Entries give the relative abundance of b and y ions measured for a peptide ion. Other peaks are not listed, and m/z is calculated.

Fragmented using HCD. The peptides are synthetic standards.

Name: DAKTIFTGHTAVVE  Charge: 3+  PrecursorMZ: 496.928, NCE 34
148.0604/100(y1+) 187.0713/3(b2+) 247.1288/13(y2+) 265.1526/4(b5++) 315.1663/5(b3+) 416.2140/6(b4+) 486.2509/10(b9++) 518.2820/1(y5+) 529.2980/5(b5+) 536.7747/22(b10++)
537.2849/14(y10++) 572.2933/26(b11++) 621.8275/10(b12++) 655.3409/1(y6+) 671.3617/1(b13++) 676.3665/1(b6+) 687.3748/1(y13++) 777.4141/1(b7+) 834.4356/2(b8+) 971.4945/1(b9+)
1143.5793/1(b11+) 1242.6477/1(b12+)

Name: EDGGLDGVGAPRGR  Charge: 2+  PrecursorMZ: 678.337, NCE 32
175.1190/3(y1+) 232.1404/4(y2+) 245.0768/1(b2+) 359.1198/3(b4+) 385.2250/100(y8++) 442.7385/3(y9++) 472.2038/1(b5+) 485.2943/3(y4+) 527.7913/2(y11++) 556.3020/73(y12++)
587.2308/2(b6+) 613.3528/8(y6+) 613.8154/9(y13++) 644.2522/1(b7+) 712.4213/1(y7+) 769.4427/7(y8+) 800.3421/1(b9+) 884.4697/2(y9+) 1124.5331/1(b12+) 1181.5546/2(b13+)

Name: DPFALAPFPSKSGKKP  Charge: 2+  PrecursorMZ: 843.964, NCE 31
116.0706/7(y1+) 213.0870/18(b2+) 244.1656/12(y2+) 360.1554/51(b3+) 431.1925/100(b4+) 544.2766/69(b5+) 615.3137/64(b6+) 664.3903/6(y13++) 786.4509/42(y15++) 828.4938/21(y8+)
859.4349/5(b8+) 975.5622/10(y9+) 1072.6150/99(y10+) 1143.6521/36(y11+) 1256.7361/18(y12+) 1327.7732/8(y13+)

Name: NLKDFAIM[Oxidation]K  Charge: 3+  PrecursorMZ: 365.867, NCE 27
147.1128/54(y1+) 204.1198/15(y3++) 228.1343/6(b2+) 239.6383/6(y4++) 294.1482/66(y2+) 407.2323/100(y3+) 434.7335/16(y7++) 471.2562/11(b4+) 475.2442/3(b8++) 478.2694/36(y4+)
491.2755/13(y8++) 618.3246/25(b5+) 625.3378/7(y5+) 689.3617/6(b6+) 740.3647/21(y6+)

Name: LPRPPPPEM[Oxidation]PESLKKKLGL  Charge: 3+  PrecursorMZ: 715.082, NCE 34
132.1019/33(y1+) 189.1234/17(y2+) 211.1441/31(b2+) 232.6526/47(b4++) 281.1790/55(b5++) 329.7054/74(b6++) 367.2452/47(b3+) 378.2318/14(b7++) 430.3024/24(y4+) 442.7531/37(b8++)
464.2980/18(b4+) 516.2708/29(b9++) 556.8555/43(y10++) 558.3973/21(y5+) 686.4923/13(y6+) 884.4988/100(b8+) 1031.5343/16(b9+) 1112.7037/26(y10+)

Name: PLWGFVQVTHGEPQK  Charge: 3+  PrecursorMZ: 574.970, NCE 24
147.1128/5(y1+) 211.1441/46(b2+) 348.1772/4(y6++) 372.2242/11(y3+) 397.2234/9(b3+) 398.7010/3(y7++) 448.2352/3(y8++) 454.2449/3(b4+) 501.2667/1(y4+) 512.2645/4(y9++)
558.2882/7(y5+) 561.7988/9(y10++) 583.3113/3(b10++) 601.3133/4(b5+) 611.8220/2(b11++) 635.3329/8(y11++) 663.8437/34(y12++) 676.3433/7(b12++) 695.3471/8(y6+) 700.3817/5(b6+)
756.8834/100(y13++) 788.8990/3(b14++) 796.3948/5(y7+) 813.4254/16(y14++) 895.4632/3(y8+) 1023.5218/1(y9+)

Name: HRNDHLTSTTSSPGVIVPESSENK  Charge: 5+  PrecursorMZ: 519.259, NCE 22
147.1128/1(y1+) 239.1188/1(y4++) 261.1557/3(y2+) 282.6348/3(y5++) 388.5233/1(b10+++) 390.1983/2(y3+) 395.6825/100(y7++) 437.7176/1(b7++) 445.2167/2(y8++) 446.5446/1(b12+++)
477.2303/7(y4+) 481.2336/2(b8++) 497.9027/7(b14+++) 501.7588/1(y9++) 523.2372/6(b4+) 530.9255/13(b15+++) 531.7574/6(b9++) 564.2624/28(y5+) 568.6202/14(b16+++) 582.2812/9(b10++)
601.6430/5(b17+++) 625.7972/16(b11++) 628.3301/41(y12++) 660.2961/26(b5+) 669.3133/22(b12++) 671.8461/3(y13++) 693.3050/8(y6+) 715.3621/1(y14++) 746.3504/21(b14++) 765.8859/1(y15++)
790.3577/58(y7+) 795.8846/40(b15++) 852.4266/17(b16++) 889.4261/6(y8+) 901.9608/1(b17++) 1002.5102/4(y9+) 1158.6001/1(y11+)

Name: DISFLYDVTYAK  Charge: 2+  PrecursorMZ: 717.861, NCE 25
147.1128/5(y1+) 218.1499/4(y2+) 229.1183/38(b2+) 316.1503/20(b3+) 381.2133/9(y3+) 463.2187/16(b4+) 482.2609/11(y4+) 486.7555/3(y8++) 560.2897/4(y9++) 576.3028/15(b5+)
581.3293/6(y5+) 603.8057/6(y10++) 660.3477/1(y11++) 696.3563/24(y6+) 739.3661/3(b6+) 854.3931/1(b7+) 859.4196/100(y7+) 953.4615/2(b8+) 972.5037/67(y8+) 1119.5721/31(y9+)
1206.6041/83(y10+)

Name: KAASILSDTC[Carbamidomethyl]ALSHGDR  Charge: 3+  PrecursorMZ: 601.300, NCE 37
175.1190/52(y1+) 242.6168/18(y4++) 271.1765/10(b3+) 286.1328/6(y5++) 342.6748/7(y6++) 347.1674/38(y3+) 458.2087/6(y8++) 471.2926/25(b5+) 484.2263/48(y4+) 508.7325/9(y9++)
571.2583/100(y5+) 584.3766/20(b6+) 666.3041/19(y12++) 684.3423/55(y6+) 755.3795/60(y7+) 786.4356/19(b8+) 887.4833/10(b9+) 915.4101/39(y8+) 1016.4578/37(y9+) 1047.5139/6(b10+)
1131.4847/26(y10+) 1218.5167/71(y11+) 1331.6008/25(y12+)

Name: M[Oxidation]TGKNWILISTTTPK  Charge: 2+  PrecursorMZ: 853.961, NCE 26
147.1128/41(y1+) 244.1656/100(y2+) 345.2133/24(y3+) 434.2068/44(b4+) 547.3086/24(y5+) 580.8102/22(b10++) 634.3406/58(y6+) 701.4086/26(y12++) 729.9194/50(y13++) 747.4247/43(y7+)
780.4432/30(y14++) 847.4131/27(b7+) 860.5088/97(y8+) 973.5928/52(y9+) 1073.5812/35(b9+) 1159.6721/55(y10+) 1273.7151/70(y11+) 1458.8315/35(y13+)

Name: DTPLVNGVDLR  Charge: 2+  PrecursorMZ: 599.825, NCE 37
175.1190/18(y1+) 217.0819/7(b2+) 288.2030/100(y2+) 314.1347/5(b3+) 337.1850/1(y6++) 403.2299/6(y3+) 427.2187/5(b4+) 491.7876/8(y9++) 502.2984/2(y4+) 559.3198/26(y5+)
673.3628/69(y6+) 772.4312/81(y7+) 885.5153/32(y8+) 982.5680/30(y9+)

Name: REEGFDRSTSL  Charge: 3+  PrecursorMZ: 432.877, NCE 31
132.1019/100(y1+) 219.1339/13(y2+) 286.1510/12(b2+) 415.1936/23(b3+) 445.7094/19(b7++) 472.2150/37(b4+) 489.2254/7(b8++) 539.7493/20(b9++) 563.3148/5(y5+) 583.2653/37(b10++)
619.2834/10(b5+) 678.3417/16(y6+) 734.3104/13(b6+)

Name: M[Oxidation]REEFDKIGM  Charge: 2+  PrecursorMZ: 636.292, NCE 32
150.0583/9(y1+) 207.0798/14(y2+) 304.1438/3(b2+) 320.1638/8(y3+) 448.2588/6(y4+) 476.7133/9(b7++) 533.2553/43(b8++) 561.7661/16(b9++) 562.2290/21(b4+) 709.2974/37(b5+)
824.3243/100(b6+) 952.4193/49(b7+) 1065.5034/3(b8+)